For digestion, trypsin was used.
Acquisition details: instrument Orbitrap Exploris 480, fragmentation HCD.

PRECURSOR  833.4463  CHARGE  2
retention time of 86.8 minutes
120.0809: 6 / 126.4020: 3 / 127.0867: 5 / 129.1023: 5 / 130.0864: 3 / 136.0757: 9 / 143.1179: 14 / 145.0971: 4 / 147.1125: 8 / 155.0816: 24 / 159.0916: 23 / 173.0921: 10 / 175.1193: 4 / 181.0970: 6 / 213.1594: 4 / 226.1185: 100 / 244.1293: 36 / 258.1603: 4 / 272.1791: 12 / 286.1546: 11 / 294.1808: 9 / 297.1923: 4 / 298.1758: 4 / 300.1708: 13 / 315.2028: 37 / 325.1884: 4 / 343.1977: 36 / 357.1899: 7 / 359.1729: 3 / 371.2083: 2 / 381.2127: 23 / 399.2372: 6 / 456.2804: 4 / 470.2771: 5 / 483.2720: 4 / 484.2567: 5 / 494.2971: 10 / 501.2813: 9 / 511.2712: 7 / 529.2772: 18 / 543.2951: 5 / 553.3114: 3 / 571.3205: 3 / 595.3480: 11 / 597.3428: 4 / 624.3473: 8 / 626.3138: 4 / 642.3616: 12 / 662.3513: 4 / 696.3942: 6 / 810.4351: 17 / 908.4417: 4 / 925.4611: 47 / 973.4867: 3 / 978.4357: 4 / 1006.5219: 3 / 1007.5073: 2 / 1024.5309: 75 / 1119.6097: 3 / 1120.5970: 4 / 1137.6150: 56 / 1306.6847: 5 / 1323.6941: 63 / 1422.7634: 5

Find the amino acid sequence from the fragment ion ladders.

The precursor at m/z 833.4463, charge 2+, has a neutral mass of 1664.878 Da.

The y-ion series, read from the C-terminus, with a start of 19.018 (water plus a proton):
y1 147.1125: +128.0947 = K
y2 294.1808: +147.0683 = F
y3 381.2127: +87.0319 = S
y4 494.2971: +113.0844 = L/I
y5 595.3480: +101.0509 = T
y6 696.3942: +101.0462 = T
y7 810.4351: +114.0409 = N
y8 925.4611: +115.0260 = D
y9 1024.5309: +99.0698 = V
y10 1137.6150: +113.0841 = L/I
y11 1323.6941: +186.0791 = W
y12 1422.7634: +99.0693 = V
From the final y ion to the whole peptide (MH+): 243.12 = a gap consistent with D + K, or R + S

b series (read from the N-terminus; start 1.007, a proton):
b2 173.0921: +172.0848 = a gap consistent with A + T
b3 244.1293: +71.0372 = A
b4 343.1977: +99.0684 = V
b5 529.2772: +186.0795 = W
b6 642.3616: +113.0844 = L/I

Result: [172.0848]AVWLVDNTTLSFK, incomplete where a mass is shown. Read L as L or I.

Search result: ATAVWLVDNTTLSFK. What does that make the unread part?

Gap 172.0848 -> AT (172.085)
Calculated mass 1664.877 Da; observed 1664.878 Da.

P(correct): 99%
Peak annotations: 120.0809 -> imm. F, 129.1023 -> y1-H2O, 130.0864 -> y1-NH3, 145.0971 -> a2, 147.1125 -> y1, 155.0816 -> b2-H2O, 159.0916 -> imm. W, 173.0921 -> b2, 213.1594 -> int LV, 226.1185 -> b3-H2O, 244.1293 -> b3, 258.1603 -> int VW-CO, 286.1546 -> int VW, 294.1808 -> y2, 300.1708 -> int WL, 315.2028 -> a4, 325.1884 -> b4-H2O, 343.1977 -> b4, 357.1899 -> int AVW, 381.2127 -> y3, 399.2372 -> int VWL, 470.2771 -> int AVWL, 494.2971 -> y4, 501.2813 -> a5, 511.2712 -> b5-H2O, 529.2772 -> b5, 595.3480 -> y5, 624.3473 -> b6-H2O, 642.3616 -> b6, 662.3513 -> y11++, 696.3942 -> y6, 810.4351 -> y7, 908.4417 -> y8-NH3, 925.4611 -> y8, 1006.5219 -> y9-H2O, 1007.5073 -> y9-NH3, 1024.5309 -> y9, 1119.6097 -> y10-H2O, 1120.5970 -> y10-NH3, 1137.6150 -> y10, 1323.6941 -> y11, 1422.7634 -> y12